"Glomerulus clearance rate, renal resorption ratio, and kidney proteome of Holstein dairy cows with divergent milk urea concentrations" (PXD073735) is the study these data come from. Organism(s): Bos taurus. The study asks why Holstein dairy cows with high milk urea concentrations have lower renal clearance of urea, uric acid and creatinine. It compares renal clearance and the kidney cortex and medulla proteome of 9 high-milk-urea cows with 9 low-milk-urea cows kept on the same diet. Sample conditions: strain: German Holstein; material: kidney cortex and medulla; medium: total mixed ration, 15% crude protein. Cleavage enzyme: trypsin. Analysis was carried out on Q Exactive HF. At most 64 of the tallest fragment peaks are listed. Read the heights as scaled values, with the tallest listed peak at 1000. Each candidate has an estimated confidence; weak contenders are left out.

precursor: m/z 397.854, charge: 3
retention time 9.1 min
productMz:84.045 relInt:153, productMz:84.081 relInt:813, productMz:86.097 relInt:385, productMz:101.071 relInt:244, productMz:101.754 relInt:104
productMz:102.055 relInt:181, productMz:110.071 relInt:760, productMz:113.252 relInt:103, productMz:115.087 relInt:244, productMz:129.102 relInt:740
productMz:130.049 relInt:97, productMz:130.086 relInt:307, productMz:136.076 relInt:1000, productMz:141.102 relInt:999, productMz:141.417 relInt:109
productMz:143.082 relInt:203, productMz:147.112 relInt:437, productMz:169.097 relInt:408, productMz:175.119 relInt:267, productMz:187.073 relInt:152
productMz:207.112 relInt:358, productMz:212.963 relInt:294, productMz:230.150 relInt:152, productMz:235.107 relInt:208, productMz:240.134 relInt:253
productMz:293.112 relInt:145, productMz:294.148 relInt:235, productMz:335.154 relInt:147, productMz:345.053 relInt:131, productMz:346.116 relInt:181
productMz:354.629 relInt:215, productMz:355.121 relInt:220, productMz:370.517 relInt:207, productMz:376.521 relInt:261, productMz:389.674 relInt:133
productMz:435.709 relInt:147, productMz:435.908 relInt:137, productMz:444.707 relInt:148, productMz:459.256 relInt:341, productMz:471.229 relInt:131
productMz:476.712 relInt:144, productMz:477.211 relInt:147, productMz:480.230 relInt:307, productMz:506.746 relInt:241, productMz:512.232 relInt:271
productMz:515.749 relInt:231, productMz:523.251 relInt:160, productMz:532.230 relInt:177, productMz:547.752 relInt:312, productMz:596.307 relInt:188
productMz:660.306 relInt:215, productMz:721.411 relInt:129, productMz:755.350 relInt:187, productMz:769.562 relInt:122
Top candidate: PAAYEHTQM(ox)K (confidence 99%)
PTMs: oxidation on M9 | Chemical formula: C51H78N14O17S | Protein: B-cell receptor-associated protein 29 (BCAP29, Q32KL9) | Observed mass: 1190.540 Da | Order not shown by the fragments: Y4-E5, T7-Q8
Assigned peaks: {"147.112": "y1", "294.148": "y2", "523.251": "y4", "660.306": "y5", "476.712": "y7++", "512.232": "y8++", "547.752": "y9++", "169.097": "b2", "240.134": "b3", "532.230": "b5", "335.154": "b6++", "129.102": "y1-H2O", "130.086": "y1-NH3", "230.150": "y2-CH4SO", "459.256": "y4-CH4SO", "480.230": "y8-CH4SO++", "515.749": "y9-CH4SO++", "141.102": "a2", "376.521": "p-CH4SO+++", "84.045": "imm E-H2O", "84.081": "imm K-NH3", "101.071": "imm Q", "102.055": "imm E", "110.071": "imm H", "136.076": "imm Y", "477.211": "y7++ isotope"}